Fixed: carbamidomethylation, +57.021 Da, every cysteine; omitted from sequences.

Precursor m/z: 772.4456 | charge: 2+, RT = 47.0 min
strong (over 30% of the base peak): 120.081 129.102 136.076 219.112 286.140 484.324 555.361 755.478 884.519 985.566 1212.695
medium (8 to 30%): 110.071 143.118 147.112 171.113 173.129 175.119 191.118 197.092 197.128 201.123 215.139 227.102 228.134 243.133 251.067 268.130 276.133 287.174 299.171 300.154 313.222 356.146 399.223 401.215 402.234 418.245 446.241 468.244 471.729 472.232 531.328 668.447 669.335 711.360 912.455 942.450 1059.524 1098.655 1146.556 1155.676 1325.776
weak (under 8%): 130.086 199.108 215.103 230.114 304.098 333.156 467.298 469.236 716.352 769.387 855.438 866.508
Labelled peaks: y1 (175.119); y4 (484.324); y5 (555.361); y6 (668.447); y7 (755.478); y8 (884.519); y9 (985.566); y10 (1098.655); y11 (1155.676); y12 (1212.695); y13 (1325.776); b2 (219.112); b5 (446.241); y4-NH3 (467.298); y8-H2O (866.508); a2 (191.118); a5 (418.245); internal SL-CO (173.129); internal PV (197.128); internal SL (201.123); internal LT (215.139); internal LGG (228.134); internal ALGG (299.171); immonium F (120.081)
Potential peptides:
- FALGGLTESLAPVLR	99%
Modified residues: none
Explained intensity: 57%
Order taken from the database: F1-A2, P12-L14
Apparently also in the isolation window: VAEIPEELLEVFPEEGQPGTK (3+, m/z 771.06): y1 (147.112); b2 (171.113); b3 (300.154); y4 (402.234); y7 (716.352); y9 (942.450)

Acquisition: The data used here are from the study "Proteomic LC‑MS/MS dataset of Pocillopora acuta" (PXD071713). Sample species: Pocillopora acuta. Experimental condition: material: whole larvae (pool of 10); time: planula larva. Digestion protease: trypsin. Recorded with HCD fragmentation (instrument: Q Exactive HF).